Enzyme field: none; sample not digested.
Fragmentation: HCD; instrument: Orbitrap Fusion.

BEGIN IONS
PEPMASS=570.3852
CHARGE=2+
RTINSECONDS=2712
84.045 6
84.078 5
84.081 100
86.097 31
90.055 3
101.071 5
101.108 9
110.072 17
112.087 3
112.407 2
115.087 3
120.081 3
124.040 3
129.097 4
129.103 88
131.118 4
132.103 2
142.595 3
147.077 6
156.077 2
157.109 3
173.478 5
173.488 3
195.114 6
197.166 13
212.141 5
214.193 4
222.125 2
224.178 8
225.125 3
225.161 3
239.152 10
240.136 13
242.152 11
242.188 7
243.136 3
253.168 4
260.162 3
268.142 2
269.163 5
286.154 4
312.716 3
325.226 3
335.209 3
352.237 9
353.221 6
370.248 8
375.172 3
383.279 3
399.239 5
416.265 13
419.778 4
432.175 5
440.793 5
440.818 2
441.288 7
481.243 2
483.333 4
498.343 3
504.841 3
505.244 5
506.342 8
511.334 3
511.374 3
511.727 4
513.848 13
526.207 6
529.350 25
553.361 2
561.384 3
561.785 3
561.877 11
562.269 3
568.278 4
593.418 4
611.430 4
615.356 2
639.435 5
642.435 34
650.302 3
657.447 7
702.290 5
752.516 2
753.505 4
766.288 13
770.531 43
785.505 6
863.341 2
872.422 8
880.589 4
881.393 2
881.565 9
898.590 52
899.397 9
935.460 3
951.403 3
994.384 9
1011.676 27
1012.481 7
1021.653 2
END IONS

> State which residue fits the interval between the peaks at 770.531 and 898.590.
The interval measures 128.059 and matches glutamine (Q), residue mass 128.059.

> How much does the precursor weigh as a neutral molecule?
It is 1138.756 Da, since (m/z − 1.00728) × 2 gives that value.

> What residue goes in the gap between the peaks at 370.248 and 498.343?
The spacing comes out at 128.095. That corresponds to lysine (K), residue mass 128.095.

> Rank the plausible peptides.
KLQKILRQL
Est. probability: 0.99
Other contenders: -

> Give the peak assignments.
84.045 imm. Q-NH3
84.081 imm. K-NH3
86.097 imm. L/I
101.071 imm. Q
101.108 a1
112.087 imm. R-NH3
132.103 y1
214.193 a2
224.178 b2-H2O
225.161 b2-NH3
242.152 y2-H2O
242.188 b2
243.136 y2-NH3
260.162 y2
352.237 b3-H2O
353.221 b3-NH3
370.248 b3
383.279 ILR internal
399.239 y3-NH3
416.265 y3
441.288 y7-NH3++
483.333 LQKI internal
498.343 b4
504.841 b8++
506.342 y8++
511.374 KILR internal
529.350 y4
561.384 precursor-H2O++
561.877 precursor-NH3++
593.418 b5-H2O
611.430 b5
642.435 y5
753.505 y6-NH3
770.531 y6
881.565 y7-NH3
898.590 y7
1011.676 y8

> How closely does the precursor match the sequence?
Against the calculated m/z of 570.3848, the error is +0.7 ppm.

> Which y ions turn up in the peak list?
y1, y2, y3, y4, y5, y6, y7 and y8.

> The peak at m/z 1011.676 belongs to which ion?
m/z 1011.676, ion y8, the last 8 residues (LQKILRQL), charge 1+.